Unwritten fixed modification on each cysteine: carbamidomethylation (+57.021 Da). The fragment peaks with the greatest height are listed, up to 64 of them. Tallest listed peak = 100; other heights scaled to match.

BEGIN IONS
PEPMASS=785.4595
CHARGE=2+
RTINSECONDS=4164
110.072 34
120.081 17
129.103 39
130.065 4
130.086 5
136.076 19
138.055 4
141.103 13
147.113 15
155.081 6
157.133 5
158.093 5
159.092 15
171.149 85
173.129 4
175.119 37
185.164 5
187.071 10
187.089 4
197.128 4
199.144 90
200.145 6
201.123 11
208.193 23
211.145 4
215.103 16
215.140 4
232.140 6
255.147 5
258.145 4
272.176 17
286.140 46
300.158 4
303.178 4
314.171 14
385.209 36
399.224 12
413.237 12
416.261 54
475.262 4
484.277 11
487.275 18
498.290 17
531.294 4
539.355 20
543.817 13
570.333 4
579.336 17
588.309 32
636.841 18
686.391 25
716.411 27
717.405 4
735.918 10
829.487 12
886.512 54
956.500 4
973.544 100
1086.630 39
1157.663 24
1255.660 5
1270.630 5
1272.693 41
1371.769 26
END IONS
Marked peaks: y1 (175.12); y2 (232.14); y3 (303.18); y4 (416.26); y5 (531.29); y6 (588.31); y7 (716.41); y8 (829.49); y9 (886.51); y10 (973.54); y10++ (487.28); y11 (1086.63); y11++ (543.82); y12 (1157.66); y12++ (579.34); y13 (1272.69); y14 (1371.77); y15++ (735.92); b2 (199.14); b4 (413.24); b5 (484.28); y1-NH3 (158.09); y12-H2O++ (570.33); y13-NH3 (1255.66); a2 (171.15); int(LS-CO) (173.13); int(DA) (187.07); int(LS) (201.12); int(VD) (215.10); int(LSG) (258.15); int(VDA) (286.14); int(DAL) (300.16); int(VVD) (314.17); int(VVDA) (385.21); int(VDAL) (399.22)
Best hit: VVVDALSGLKGDLAGR [almost certain]
Elemental formula: C68H120N20O22 | Calculated monoisotopic mass: 1568.8886 Da | Mass error: +10.1 ppm | Protein match: Creatine kinase U-type, mitochondrial (CKMT1B, A0ABI8ACP1) | Position in protein: 312-327 | Protein's organism: Felis catus | Precursor neutral mass: 1568.904 Da

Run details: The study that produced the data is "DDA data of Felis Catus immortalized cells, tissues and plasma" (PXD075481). The origin of the sample is Felis catus. Resource study building a PeptideAtlas of the domestic cat proteome from immortalized feline cell lines, several tissues and serum using DDA proteomics. Tissues come from a single healthy cat, acquired as technical replicate runs; the aim is identification coverage, not comparison between groups. The sample: material: brain tissue; health: healthy. Proteolytic enzyme: trypsin. Acquired on Q Exactive HF with HCD.